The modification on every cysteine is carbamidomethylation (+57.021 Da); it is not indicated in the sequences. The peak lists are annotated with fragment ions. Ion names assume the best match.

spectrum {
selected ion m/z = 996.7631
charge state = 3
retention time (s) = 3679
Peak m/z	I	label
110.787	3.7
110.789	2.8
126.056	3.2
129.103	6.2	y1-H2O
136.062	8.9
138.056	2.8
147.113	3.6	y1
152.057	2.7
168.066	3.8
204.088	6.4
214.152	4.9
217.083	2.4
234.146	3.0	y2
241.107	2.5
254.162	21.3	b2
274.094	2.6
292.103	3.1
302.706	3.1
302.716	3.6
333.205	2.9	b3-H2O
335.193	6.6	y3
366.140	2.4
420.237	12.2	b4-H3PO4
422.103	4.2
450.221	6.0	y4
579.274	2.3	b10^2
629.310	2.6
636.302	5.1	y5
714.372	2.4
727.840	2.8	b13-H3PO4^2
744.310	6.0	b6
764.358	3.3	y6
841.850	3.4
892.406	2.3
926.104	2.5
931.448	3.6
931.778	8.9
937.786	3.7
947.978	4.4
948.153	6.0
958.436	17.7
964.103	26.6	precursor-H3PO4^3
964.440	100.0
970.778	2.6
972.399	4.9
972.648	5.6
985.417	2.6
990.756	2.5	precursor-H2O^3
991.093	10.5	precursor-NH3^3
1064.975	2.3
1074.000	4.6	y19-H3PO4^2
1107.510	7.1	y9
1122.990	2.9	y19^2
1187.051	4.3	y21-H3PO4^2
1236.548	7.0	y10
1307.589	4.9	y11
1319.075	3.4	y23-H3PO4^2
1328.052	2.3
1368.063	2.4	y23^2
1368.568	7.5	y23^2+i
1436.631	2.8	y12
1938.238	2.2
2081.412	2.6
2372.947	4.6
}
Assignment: RPPS[Phospho]PEPSTKVS[Phospho]EEAESQQQWDTSK (95%)
Mods: phosphorylation on S4 and phosphorylation on S12
Elemental formula: C119H188N34O52P2
Precursor mass error: +2.9 ppm
Intensity explained: 40%
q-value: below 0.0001
Source protein: Spectrin beta chain, non-erythrocytic 1 (SPTBN1, Q01082)
Protein positions: 2099-2123
Precursor neutral mass: 2987.267 Da

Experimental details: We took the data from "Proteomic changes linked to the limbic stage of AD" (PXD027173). Derived from Homo sapiens. Sample details: material: brain tissue, perirhinal cortex; clinical group: Alzheimer's disease (Braak stage III-IV); extract: Fe(III)-IMAC phosphopeptide enrichment. Proteolysis: trypsin. Instrument and fragmentation method: Q Exactive HF, HCD.